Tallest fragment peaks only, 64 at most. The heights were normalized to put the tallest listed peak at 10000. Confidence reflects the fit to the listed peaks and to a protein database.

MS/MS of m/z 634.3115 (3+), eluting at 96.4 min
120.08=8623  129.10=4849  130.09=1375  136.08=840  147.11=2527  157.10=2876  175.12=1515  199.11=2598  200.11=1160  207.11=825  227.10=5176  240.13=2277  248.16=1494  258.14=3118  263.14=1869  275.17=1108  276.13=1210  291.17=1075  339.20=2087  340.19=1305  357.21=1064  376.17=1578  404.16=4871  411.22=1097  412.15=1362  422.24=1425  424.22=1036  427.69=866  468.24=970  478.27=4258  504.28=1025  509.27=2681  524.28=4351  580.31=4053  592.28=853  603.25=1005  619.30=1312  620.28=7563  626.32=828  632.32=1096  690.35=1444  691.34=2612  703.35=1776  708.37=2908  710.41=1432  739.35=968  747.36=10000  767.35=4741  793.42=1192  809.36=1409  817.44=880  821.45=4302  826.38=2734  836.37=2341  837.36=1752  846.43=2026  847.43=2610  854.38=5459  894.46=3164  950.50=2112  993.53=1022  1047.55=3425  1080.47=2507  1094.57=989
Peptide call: (+43.01)-RFGSEFSPELQASFQK
Match probability: 80%
Other candidates: another sequence or form (20%)
Observed mass: 1899.913 Da
Annotated peaks:
120.08	imm F
129.10	y1-H2O
130.09	y1-NH3
147.11	y1
199.11	internal PE-CO
200.11	b1
227.10	internal PE
258.14	y2-NH3
275.17	y2
276.13	internal FQ
340.19	internal PEL
422.24	y3
427.69	b7^2
468.24	internal PELQ
509.27	y4
524.28	y9^2
580.31	y5
592.28	a5
603.25	b5-NH3
620.28	b5
632.32	y11-H2O^2
691.34	y6-NH3
708.37	y6
739.35	a6
767.35	b6
821.45	y7
826.38	a7
836.37	b7-H2O
837.36	b7-NH3
854.38	b7
950.50	y8
1047.55	y9
1080.47	b9

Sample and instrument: The sample comes from Homo sapiens. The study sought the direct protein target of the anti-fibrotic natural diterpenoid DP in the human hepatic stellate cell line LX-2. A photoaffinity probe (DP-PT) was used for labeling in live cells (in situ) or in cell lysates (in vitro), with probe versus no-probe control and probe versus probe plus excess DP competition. The sample: strain: LX-2; material: hepatic stellate cells (live-cell labeling); comparison: 20 µM DP-PT probe versus 20 µM DP-PT probe plus 100 µM DP. The protease used was trypsin. The instrument in this experiment was Q Exactive; ions were fragmented by HCD.